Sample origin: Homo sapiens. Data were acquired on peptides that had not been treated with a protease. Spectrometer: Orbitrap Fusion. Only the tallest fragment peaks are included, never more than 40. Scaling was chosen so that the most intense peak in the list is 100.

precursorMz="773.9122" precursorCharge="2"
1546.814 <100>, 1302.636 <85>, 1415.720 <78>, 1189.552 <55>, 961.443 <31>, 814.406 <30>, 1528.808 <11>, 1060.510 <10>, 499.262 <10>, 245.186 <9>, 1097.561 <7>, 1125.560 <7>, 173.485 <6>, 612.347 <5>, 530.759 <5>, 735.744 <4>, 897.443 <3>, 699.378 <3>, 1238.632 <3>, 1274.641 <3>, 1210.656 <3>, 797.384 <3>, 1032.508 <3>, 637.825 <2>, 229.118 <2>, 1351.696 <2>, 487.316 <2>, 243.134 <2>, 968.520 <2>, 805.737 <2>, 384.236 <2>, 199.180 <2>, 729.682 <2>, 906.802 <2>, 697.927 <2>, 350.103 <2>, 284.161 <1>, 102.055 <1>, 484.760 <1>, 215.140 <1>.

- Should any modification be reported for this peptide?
  Yes. Reportable: oxidation on M8.

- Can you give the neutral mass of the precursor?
  1545.810 Da, which is the difference m/z − 1.00728 multiplied by 2.

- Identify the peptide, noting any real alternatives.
  RVQDLSDM[Oxidation]VEILI - confident

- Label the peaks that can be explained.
  102.06 immonium E, 215.14 EI-CO internal, 229.12 DL internal, 243.13 EI internal, 245.19 y2, 350.10 SDM[Oxidation] internal, 384.24 b3, 487.32 y4, 499.26 b4, 530.76 b9++, 612.35 b5, 699.38 b6, 797.38 b7-NH3, 814.41 b7, 897.44 b8-CH4SO, 961.44 b8, 1032.51 a9, 1060.51 b9, 1125.56 b10-CH4SO, 1189.55 b10, 1238.63 b11-CH4SO, 1274.64 a11, 1302.64 b11, 1415.72 b12, 1546.81 precursor